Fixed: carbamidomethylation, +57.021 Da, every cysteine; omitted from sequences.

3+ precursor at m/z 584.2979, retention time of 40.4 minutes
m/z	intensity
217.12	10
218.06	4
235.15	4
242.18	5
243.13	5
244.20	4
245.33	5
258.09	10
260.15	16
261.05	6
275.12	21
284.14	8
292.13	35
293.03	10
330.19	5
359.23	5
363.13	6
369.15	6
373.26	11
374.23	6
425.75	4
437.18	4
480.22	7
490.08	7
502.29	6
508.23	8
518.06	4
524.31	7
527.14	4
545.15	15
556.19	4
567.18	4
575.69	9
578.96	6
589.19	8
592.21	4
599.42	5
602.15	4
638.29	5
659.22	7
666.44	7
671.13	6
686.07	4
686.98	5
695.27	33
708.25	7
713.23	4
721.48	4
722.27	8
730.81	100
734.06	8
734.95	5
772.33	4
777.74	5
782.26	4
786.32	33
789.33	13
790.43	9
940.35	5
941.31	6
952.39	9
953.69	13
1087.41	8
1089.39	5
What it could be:
- YQAGGANHYSISELLK | 0.99
Mods: none
Precursor mass error: +1.9 ppm
Bond coverage: 10 of 15
Organism: Bacillus subtilis
Order not fixed by the main ion series: Y1-Q2, G5-N7, S10-I11, L15-K16
Identified fragments: 260.15 is y2, 373.26 is y3, 502.29 is y4, 589.19 is y5, 789.33 is y7, 952.39 is y8, 1089.39 is y9, 545.15 is y9^2+, 666.44 is y12^2+, 695.27 is y13^2+, 730.81 is y14^2+, 292.13 is b2, 363.13 is b3, 772.33 is y7-17, 275.12 is b2-17 or b6^2+

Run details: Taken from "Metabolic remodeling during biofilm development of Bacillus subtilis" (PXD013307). The sample was taken from Bacillus subtilis subsp. subtilis NCIB 3610 = ATCC 6051 = DSM 10. Sample conditions: strain: NCIB 3610; material: pellicle biofilm cells; time: 28 h. Proteins were proteolysed with trypsin. The data were collected using HCD fragmentation. Fragment masses are of low resolution, good to about 0.5 m/z.